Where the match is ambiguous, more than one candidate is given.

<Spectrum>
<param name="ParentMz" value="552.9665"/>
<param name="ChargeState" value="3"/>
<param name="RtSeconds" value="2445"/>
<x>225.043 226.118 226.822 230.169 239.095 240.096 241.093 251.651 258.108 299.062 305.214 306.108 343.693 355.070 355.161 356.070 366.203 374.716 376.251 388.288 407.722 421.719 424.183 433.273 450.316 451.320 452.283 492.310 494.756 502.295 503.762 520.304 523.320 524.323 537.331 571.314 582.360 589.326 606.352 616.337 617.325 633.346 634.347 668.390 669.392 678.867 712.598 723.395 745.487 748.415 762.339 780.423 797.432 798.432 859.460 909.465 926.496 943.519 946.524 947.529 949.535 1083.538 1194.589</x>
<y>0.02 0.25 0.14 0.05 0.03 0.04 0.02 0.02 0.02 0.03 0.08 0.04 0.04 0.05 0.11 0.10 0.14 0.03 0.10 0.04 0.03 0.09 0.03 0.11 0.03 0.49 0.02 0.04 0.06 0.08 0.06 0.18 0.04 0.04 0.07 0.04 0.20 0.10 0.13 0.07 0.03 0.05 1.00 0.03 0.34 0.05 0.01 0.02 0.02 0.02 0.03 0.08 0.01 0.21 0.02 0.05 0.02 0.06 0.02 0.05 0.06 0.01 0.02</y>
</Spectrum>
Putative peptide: (+304.21)-AGSNPQESMK(+304.21)
Confidence: firm
Other contenders: -
PTMs: a TMTpro tag on the N-terminus and a TMTpro tag on K10; Elemental formula: C57[13C]14H119N15[15N]4O23S; Calculated mass: 1655.8798 Da; Mass error: -1.3 ppm; Intensity explained: 68%; Bond coverage: 9 of 9; Organism: Bdellovibrio bacteriovorus; Observed mass: 1655.878 Da
Interpreted peaks:
mz,ion
451.32,y1
582.36,y2
669.39,y3
798.43,y4
926.50,y5
376.25,b1
433.27,b2
520.30,b3
634.35,b4
859.46,b6
780.42,y4-H2O
909.47,y5-NH3
503.76,y6-NH3^2
502.30,b3-H2O
616.34,b4-H2O
617.33,b4-NH3
492.31,a3
606.35,a4
226.12,int(PQ)
240.10,int(QE-H2O)
258.11,int(QE)
355.16,int(PQE)
305.21,tag ion

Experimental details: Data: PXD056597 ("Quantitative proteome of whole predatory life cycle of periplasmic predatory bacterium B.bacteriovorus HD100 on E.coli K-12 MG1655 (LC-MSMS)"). The sample originates from Bdellovibrio bacteriovorus HD100. Experimental condition: strain: HD100 and K-12 MG1655; material: cell pellet; genotype: wild type; medium: Ca/HEPES buffer. enzyme=trypsin. The spectra were recorded on Orbitrap Fusion Lumos.